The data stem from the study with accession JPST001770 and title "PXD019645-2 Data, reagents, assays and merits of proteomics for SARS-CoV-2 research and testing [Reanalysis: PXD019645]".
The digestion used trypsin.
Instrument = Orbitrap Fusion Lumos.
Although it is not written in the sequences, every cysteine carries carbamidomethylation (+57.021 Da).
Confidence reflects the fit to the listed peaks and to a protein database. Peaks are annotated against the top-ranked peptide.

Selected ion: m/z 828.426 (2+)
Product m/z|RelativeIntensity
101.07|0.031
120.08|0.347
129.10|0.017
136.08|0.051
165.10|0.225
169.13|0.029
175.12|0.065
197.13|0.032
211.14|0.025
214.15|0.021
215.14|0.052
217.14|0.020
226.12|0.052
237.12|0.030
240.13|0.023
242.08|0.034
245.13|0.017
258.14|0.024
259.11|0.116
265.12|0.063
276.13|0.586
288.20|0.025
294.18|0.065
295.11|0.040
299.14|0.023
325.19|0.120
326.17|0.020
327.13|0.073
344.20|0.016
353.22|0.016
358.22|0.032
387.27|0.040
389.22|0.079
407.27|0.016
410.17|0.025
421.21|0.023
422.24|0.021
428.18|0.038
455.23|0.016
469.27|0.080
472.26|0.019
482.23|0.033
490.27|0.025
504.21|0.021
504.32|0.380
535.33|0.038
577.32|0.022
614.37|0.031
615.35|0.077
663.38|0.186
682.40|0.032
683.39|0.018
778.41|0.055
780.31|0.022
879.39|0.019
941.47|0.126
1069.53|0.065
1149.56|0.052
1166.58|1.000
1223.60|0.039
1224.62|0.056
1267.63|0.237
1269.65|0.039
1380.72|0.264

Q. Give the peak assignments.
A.
y1	175.12
y2	288.20
y3	387.27
y5	663.38
y6	778.41
y7	941.47
y8	1069.53
y9	1166.58
y10	1267.63
y11	1380.72
b2	276.13
b3	389.22
b4	490.27
y9-17	1149.56
b2-17	259.11
b4-18	472.26
int(IT-18)	197.13
int(IT)	215.14
int(PQ)	226.12
int(PQYDFE)	780.31
imm. Q	101.07
imm. F	120.08
imm. Y	136.08

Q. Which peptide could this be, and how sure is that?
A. FQITPQYDFEVLR
Estimated confidence: secure, 99%

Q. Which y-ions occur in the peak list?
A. y1, y2, y3, y5, y6, y7, y8, y9, y10 and y11.

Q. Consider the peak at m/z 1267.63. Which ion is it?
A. m/z 1267.63: y10, the last 10 residues (TPQYDFEVLR), charge 1+.